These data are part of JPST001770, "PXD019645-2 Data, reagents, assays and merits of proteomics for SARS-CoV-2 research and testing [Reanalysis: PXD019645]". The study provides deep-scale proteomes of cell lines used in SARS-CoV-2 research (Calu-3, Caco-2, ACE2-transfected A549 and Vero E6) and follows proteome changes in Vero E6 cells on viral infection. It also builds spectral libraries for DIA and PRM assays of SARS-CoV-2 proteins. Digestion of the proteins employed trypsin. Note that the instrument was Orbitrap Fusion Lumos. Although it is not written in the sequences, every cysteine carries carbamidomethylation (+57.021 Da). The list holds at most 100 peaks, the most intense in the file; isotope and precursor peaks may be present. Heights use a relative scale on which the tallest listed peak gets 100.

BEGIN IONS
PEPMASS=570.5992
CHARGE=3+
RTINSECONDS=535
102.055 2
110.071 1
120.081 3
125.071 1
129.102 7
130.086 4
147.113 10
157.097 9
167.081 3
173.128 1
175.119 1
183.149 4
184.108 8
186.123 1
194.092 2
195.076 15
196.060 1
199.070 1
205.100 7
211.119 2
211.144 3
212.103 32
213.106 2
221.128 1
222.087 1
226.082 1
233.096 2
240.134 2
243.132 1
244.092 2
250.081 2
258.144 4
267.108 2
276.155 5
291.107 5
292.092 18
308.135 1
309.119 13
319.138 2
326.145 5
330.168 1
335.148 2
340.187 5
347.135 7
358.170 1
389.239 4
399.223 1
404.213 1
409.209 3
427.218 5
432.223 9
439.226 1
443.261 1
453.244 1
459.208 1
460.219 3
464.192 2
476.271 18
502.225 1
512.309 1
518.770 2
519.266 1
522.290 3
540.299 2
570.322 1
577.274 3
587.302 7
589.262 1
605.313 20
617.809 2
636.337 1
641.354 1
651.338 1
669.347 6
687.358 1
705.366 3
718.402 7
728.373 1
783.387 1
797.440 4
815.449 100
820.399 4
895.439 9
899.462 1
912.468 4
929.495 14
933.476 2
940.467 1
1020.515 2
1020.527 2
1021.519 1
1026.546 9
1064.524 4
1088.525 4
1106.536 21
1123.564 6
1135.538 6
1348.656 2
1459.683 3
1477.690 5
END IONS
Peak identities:
y1+ +R	175.119
y2+ +C	335.148
y3+ +E	464.192
y4+ +L	577.274
y5+ +K	705.366
y6+ +D	820.399
y7+ +L	933.476
y8+ +S	1020.515
y9+ +D	1135.538
y10++ +V	617.809
y11+ +N	1348.656
y12+ +E	1477.690
b2+ +TM	233.096
y5-H2O+	687.358
y12-H2O+	1459.683
a2+	205.100
imm. E	102.055
y8+ iso1	1021.519
Putative peptide: TMENVDSLDKLECR (highly likely, 90%)
PTMs: only the fixed ones
Formula: C68H116N20O27S2
Monoisotopic mass: 1708.7760 Da
Intensity explained: 9%
Bonds covered: 12 of 13
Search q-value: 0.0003
Measured neutral mass: 1708.776 Da
Apparently also in the isolation window: NPNPIESLEK (2+), giving y1+ 147.113, b2+ 212.103, y2+ 276.155, b3+ 326.145, y3+ 389.239, y4+ 476.271, y5+ 605.313, y6+ 718.402, y7+ 815.449, y8+ 929.495, y9+ 1026.546